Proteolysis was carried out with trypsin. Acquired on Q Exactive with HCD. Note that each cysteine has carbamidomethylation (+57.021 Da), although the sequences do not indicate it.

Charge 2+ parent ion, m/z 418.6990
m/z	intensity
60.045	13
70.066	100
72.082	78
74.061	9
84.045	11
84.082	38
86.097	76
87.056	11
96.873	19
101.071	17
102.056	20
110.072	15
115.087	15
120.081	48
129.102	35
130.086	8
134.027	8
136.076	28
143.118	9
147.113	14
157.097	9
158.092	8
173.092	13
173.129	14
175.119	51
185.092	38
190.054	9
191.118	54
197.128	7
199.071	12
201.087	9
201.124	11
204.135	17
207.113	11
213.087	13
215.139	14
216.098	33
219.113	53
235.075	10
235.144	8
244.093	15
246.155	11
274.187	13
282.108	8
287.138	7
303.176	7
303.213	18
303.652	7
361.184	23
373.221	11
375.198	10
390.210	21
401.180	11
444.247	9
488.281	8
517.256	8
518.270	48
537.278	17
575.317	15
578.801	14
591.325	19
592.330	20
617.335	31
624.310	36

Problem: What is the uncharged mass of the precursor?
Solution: Evaluating 2 × (m/z − 1.00728) gives 835.383 Da.

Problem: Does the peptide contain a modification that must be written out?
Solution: The answer is no.

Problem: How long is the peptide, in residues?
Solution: 7 residues.

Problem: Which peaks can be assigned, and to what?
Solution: 175.119 [y1 +R] | 303.176 [y2 +Q] | 390.210 [y3 +S] | 537.278 [y4 +F] | 624.310 [y5 +S] | 361.184 [y6++ +P] | 213.087 [b2 +DP] | 158.092 [y1-NH3] | 303.652 [y5-H2O++] | 282.108 [b3-H2O] | 185.092 [a2] | 60.045 [immonium S] | 70.066 [immonium P] | 84.045 [immonium Q-NH3] | 101.071 [immonium Q] | 120.081 [immonium F]

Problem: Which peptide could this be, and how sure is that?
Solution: DPSFSQR, 0.99

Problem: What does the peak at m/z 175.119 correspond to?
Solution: The peak at m/z 175.119 is the ion y1, which here means the last residue (R), charge 1+.

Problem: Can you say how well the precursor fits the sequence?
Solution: By calculation the m/z is 418.6985, which means an error of +1.2 ppm.